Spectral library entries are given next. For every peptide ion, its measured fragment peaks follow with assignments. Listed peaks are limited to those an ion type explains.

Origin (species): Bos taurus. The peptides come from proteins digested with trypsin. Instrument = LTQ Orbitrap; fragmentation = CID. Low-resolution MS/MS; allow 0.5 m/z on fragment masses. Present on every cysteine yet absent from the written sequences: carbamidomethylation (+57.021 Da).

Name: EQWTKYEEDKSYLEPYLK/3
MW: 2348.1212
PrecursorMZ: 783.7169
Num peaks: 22
258.04 28 b2+
520.20 66 y4+
570.78 25 y9++
628.58 10 y10++
649.45 18 y5+
692.77 34 y11++
735.09 50 b17+++ or y17-H2O+++
741.02 11 y17+++
794.50 7 b12++
830.10 7 y13-H2O++
839.01 21 y13++
903.12 16 y14++
925.67 70 y7+
947.50 13 b7-H2O+
948.41 21 b7-NH3+
965.31 14 b7+
994.58 14 y8-H2O+
1012.69 100 y8+
1013.78 16 y8+ 13C
1046.68 45 y16++
1076.54 31 b8-H2O+
1094.64 23 b8+
Assignment confidence: 0.99

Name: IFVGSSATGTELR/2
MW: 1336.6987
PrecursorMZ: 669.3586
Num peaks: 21
288.16 24 y2+
417.31 14 y3+ or b4+
518.47 12 y4+
539.42 50 y11++
575.42 62 y5+
613.15 13 y12++
745.55 21 b8-H2O+
747.66 36 y7+
763.40 13 b8+
802.48 14 b9-H2O+
834.64 44 y8+
903.56 15 b10-H2O+ or y9-H2O+
921.61 32 y9+
960.53 28 y10-H2O+
978.59 100 y10+
1050.73 10 b11+
1059.63 16 y11-H2O+
1060.50 12 y11-H2O+ 13C
1077.67 65 y11+
1145.77 7 b12-H2O+
1163.72 5 b12+
Assignment confidence: 0.99

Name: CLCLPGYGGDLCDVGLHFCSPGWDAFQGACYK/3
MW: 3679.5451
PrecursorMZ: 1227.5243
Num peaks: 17
434.29 5 b3+
935.44 6 b17-H2O++
966.33 5 y16++
1045.83 11 y28+++
1051.26 6 y18++
1100.60 6 y19++
1141.64 4 b20++
1294.99 13 y22++
1399.70 9 y12+
1400.75 3 y12+ 13C
1409.27 19 y25++
1490.90 9 y26++
1519.25 5 y27++
1559.07 16 y28-H2O++
1567.77 100 y28++
1624.65 27 y29++
1704.65 19 y30++
Assignment confidence: 0.99

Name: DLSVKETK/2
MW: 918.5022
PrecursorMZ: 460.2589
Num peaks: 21
147.20 9 y1+
201.08 47 a2+
230.26 16 y2-H2O+
248.11 67 y2+
298.19 17 b3-H2O+
346.26 52 y6++
359.27 20 y3-H2O+
397.27 6 b4-H2O+
402.85 58 y7++
487.40 14 y4-H2O+
488.56 3 y4-H2O+ 13C
505.50 22 y4+
506.43 4 y4+ 13C
543.29 9 b5+
604.56 25 y5+
654.51 43 b6-H2O+
672.49 67 b6+
691.53 100 y6+
692.50 12 y6+ 13C
773.62 8 b7+
804.53 3 y7+
Assignment confidence: 0.99

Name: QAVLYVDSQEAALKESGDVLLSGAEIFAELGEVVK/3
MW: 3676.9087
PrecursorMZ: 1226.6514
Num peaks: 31
474.33 8 y4+
531.55 8 y5+
644.66 14 y6+
773.54 10 y7+
844.61 19 y8+
991.68 25 y9+
1059.18 7 b20++
1104.77 13 y10+
1105.59 4 y10+ 13C
1159.19 16 b22++
1275.88 3 b12+
1335.53 9 b26-H2O++
1344.50 34 b26++
1361.84 42 y13+
1370.82 5 b13-H2O+
1388.82 11 b13+
1418.11 26 b27++
1448.84 31 y14+
1453.25 17 b28++
1517.92 18 b29++
1562.05 13 y15+
1563.00 5 y15+ 13C
1574.58 35 b30++
1594.06 12 b31-H2O++
1603.17 100 b31++
1667.27 19 b32++
1690.54 3 y32++
1716.95 18 b33++
1740.21 6 y33++
1757.87 20 b34-H2O++ or b34-NH3++
1766.44 43 b34++
Assignment confidence: 0.99